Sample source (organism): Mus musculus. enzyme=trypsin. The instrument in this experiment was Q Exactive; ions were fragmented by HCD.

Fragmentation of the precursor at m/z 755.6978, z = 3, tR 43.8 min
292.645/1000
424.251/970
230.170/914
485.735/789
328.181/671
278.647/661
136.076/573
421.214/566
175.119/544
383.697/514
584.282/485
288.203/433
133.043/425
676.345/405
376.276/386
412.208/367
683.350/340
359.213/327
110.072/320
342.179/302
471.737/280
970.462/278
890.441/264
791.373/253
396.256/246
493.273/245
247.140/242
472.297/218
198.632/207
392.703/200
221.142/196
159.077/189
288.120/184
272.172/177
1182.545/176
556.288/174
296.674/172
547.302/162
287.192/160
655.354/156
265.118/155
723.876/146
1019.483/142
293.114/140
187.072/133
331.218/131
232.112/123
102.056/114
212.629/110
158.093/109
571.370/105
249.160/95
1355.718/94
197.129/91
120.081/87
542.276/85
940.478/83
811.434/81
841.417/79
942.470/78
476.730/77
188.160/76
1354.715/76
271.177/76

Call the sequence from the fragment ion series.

Precursor at m/z 755.6978 and 3+, hence neutral mass 2264.072 Da.

y ions in order from the C-terminus, measured from water plus a proton (19.018):
y1 175.119: +156.101 = R
y2 288.203: +113.084 = L/I
y4 547.302: +259.099 = a mass that would fit C(+57.02) + V, or M + Q
y5 676.345: +129.043 = E
y6 791.373: +115.028 = D
y7 890.441: +99.068 = V
y8 1019.483: +129.042 = E
y9 1182.545: +163.062 = Y
How far from the last y ion to MH+? 1082.53 = an unresolved gap

Start at 1.007 (a proton) and follow the b series from the N-terminus:
b1 287.192: +286.185 = G with the terminal +229.16
b2 424.251: +137.059 = H
b3 584.282: +160.031 = C(+57.02)
b4 683.350: +99.068 = V
b6 841.417: +158.067 = a mass that would fit A + S, or G + T
b7 970.462: +129.045 = E

The complement of y 1182.545 lies 113.08 from b 970.462: L/I

The steps fix (+229.16)-GHC(+57.02)V(158.067 Da)ELYEVDE(259.099 Da)LR, where a mass stands for residues that they leave open. L stands for leucine or isoleucine, which have the same mass.

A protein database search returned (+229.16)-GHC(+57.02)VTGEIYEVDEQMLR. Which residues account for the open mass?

Gap 158.067 -> TG (158.069)
Gap 259.099 -> QM (259.099)
Its calculated mass is 2264.077 Da, and the precursor gives 2264.072.

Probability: 99%
Peak annotations: b(3)++ at 292.645, b(2) at 424.251, whole tag at 230.170, b(7)++ at 485.735, immonium Y at 136.076, b(6)++ at 421.214, y(1) at 175.119, b(5)-H2O++ at 383.697, b(3) at 584.282, y(2) at 288.203, immonium C(cam) at 133.043, y(5) at 676.345, b(6)-H2O++ at 412.208, b(4) at 683.350, immonium H at 110.072, b(4)++ at 342.179, b(7) at 970.462, y(7) at 890.441, y(6) at 791.373, a(2) at 396.256, b(5)++ at 392.703, internal TG at 159.077, internal TGE at 288.120, y(9) at 1182.545, a(3) at 556.288, y(4) at 547.302, b(1) at 287.192, a(4) at 655.354, internal YE-CO at 265.118, y(8) at 1019.483, internal YE at 293.114, internal GE at 187.072, immonium E at 102.056, b(2)++ at 212.629, y(1)-NH3 at 158.093, b(8)++ at 542.276, b(6) at 841.417, a(7) at 942.470, b(7)-H2O++ at 476.730, y(2)-NH3 at 271.177